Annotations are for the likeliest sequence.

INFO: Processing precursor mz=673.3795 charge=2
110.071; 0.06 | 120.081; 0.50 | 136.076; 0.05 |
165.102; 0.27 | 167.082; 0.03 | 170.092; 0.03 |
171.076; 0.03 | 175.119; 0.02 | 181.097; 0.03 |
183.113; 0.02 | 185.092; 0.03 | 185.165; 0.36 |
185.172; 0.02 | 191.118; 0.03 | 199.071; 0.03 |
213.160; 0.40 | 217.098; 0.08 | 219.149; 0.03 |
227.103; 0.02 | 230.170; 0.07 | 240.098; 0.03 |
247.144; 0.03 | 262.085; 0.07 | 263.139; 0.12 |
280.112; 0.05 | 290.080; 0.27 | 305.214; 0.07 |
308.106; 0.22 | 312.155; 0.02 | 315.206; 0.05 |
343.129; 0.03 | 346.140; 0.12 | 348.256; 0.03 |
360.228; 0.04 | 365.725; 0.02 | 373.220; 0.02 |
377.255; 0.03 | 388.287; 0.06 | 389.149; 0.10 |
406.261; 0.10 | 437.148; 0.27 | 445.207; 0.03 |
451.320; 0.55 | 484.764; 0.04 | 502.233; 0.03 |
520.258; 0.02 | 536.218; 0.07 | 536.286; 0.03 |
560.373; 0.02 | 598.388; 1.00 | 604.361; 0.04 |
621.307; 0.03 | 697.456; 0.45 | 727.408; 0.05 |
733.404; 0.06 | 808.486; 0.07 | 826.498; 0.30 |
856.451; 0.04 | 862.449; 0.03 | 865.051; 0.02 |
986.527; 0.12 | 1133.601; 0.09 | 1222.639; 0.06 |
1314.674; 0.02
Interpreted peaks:
y1+ +K(tmtpro): 451.320
y2+ +F: 598.388
y3+ +V: 697.456
y4+ +E: 826.498
y5+ +C(cam): 986.527
y6+ +F: 1133.601
b2+ +LV: 213.160
b3+ +F: 360.228
b4+ +C(cam): 520.258
y4-H2O+: 808.486
y5-H2O++: 484.764
a2+: 185.165
internal VF-CO: 219.149
internal VF: 247.144
internal C(cam)E-CO: 262.085
internal FC(cam)-CO: 280.112
internal C(cam)E: 290.080
internal FC(cam): 308.106
internal C(cam)EV: 389.149
internal FC(cam)E: 437.148
internal VFC(cam)E: 536.218
immonium F: 120.081
intact tag: 305.214
Peptide call: LVFC(cam)EVFK(tmtpro), high, 99%
Calculated monoisotopic mass: 1344.7436 Da; Error: +0.6 ppm; Matched intensity: 73%; Bond coverage: 6 of 7; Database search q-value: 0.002; Observed mass: 1344.744 Da

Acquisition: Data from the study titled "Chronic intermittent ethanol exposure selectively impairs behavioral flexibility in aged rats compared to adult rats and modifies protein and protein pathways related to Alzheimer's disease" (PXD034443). The sample analysed here came from Rattus norvegicus. The sample: material: hippocampus; time: young adult (8 weeks old at start); extract: phosphopeptide enrichment; tmt mix: ethanol gavage and water gavage rats; fraction: 3. The sample was digested using trypsin. Instrument of acquisition: Q Exactive HF.